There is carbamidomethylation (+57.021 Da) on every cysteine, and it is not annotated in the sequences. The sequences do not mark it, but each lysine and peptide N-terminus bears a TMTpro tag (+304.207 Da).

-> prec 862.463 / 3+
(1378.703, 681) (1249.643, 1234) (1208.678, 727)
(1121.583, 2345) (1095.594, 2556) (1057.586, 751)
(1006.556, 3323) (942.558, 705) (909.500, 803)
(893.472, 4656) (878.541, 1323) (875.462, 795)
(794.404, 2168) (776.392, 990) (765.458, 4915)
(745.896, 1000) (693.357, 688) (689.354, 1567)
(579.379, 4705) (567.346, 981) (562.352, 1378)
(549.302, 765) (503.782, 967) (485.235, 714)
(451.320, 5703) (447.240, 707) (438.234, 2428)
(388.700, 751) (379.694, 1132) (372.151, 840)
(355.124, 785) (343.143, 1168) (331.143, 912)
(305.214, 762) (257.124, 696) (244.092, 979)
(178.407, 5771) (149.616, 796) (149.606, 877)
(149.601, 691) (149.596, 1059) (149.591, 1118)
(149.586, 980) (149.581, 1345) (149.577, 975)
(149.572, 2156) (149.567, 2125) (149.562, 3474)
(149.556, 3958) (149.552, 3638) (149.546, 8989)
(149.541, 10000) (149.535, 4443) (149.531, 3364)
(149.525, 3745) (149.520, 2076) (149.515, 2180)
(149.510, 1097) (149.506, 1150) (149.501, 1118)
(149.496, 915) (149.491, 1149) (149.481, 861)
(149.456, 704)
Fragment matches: 451.320 is y1 +K, 579.379 is y2 +Q, 765.458 is y3 +W, 878.541 is y4 +L, 1095.594 is y6 +GC, 1208.678 is y7 +L, 549.302 is b2 +PM(ox), 693.357 is b4 +GS, 794.404 is b5 +T, 893.472 is b6 +V, 1006.556 is b7 +L, 1121.583 is b8 +D, 1249.643 is b9 +Q, 562.352 is y2-NH3, 776.392 is b5-H2O, 875.462 is b6-H2O, 942.558 is b7-CH4SO, 1057.586 is b8-CH4SO, 331.143 is internal LGC, 372.151 is internal DQQ, 485.235 is internal LDQQ, 305.214 is tag ion
Hits:
1. PM(ox)GSTVLDQQLGCLWQK [95%]
Mods: oxidation on M2
Elemental formula: C101[13C]14H187N25[15N]4O33S2
Explained intensity: 33%
Protein's organism: Homo sapiens
Neutral mass: 2584.367 Da
Cleavage: one end was not made by the enzyme
Order taken from the database: P1-M2, G3-S4, G12-C13

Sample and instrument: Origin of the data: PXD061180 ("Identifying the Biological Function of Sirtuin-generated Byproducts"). The sample was obtained from Homo sapiens. Conditions of this sample: strain: HCT116; material: cell lysate; extract: soluble fraction after 48-58 °C heat gradient; multiplexed treatments: water control, O-acetyl-ADP-ribose, ADP-ribose, nicotinamide, NAD, AMP (1 mM each). Proteins were cut into peptides with trypsin. How were the spectra acquired? On Orbitrap Fusion Lumos, using HCD.